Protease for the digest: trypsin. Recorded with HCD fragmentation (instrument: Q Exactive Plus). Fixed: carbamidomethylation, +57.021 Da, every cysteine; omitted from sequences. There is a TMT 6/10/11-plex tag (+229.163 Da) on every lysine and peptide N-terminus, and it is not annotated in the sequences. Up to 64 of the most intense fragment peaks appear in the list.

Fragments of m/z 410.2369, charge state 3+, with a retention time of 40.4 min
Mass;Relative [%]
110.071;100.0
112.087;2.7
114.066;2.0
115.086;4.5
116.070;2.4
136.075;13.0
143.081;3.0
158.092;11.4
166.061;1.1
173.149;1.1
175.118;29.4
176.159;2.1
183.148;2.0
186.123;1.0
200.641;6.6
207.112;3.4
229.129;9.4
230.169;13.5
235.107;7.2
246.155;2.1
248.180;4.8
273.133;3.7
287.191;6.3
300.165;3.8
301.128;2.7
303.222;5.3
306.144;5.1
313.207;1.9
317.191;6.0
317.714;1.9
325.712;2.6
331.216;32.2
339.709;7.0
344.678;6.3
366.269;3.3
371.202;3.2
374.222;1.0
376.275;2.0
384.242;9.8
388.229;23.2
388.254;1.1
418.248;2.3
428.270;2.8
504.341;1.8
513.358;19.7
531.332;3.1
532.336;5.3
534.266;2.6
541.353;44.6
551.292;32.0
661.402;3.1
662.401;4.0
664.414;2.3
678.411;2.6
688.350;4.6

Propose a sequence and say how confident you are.
TPLHYAAAR
Estimated confidence: 0.99

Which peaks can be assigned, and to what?
110.071 -> H immonium, 112.087 -> R-17 immonium, 115.086 -> int. AA-28, 136.075 -> Y immonium, 143.081 -> int. AA, 158.092 -> y1-17, 175.118 -> y1, 207.112 -> int. YA-28, 229.129 -> y2-17, 230.169 -> cleaved tag, 235.107 -> int. YA, 246.155 -> y2, 273.133 -> int. HY-28, 300.165 -> y3-17, 301.128 -> int. HY, 303.222 -> a1, 306.144 -> int. YAA, 317.191 -> y3, 331.216 -> b1, 339.709 -> b4(2+), 344.678 -> y6(2+), 371.202 -> y4-17, 388.229 -> y4, 428.270 -> b2, 513.358 -> a3, 534.266 -> y5-17, 541.353 -> b3, 551.292 -> y5, 678.411 -> b4, 688.350 -> y6

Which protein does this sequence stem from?
Serine/threonine-protein phosphatase 6 regulatory ankyrin repeat subunit B (Ankrd44, B2RXR6), residues 738 to 746.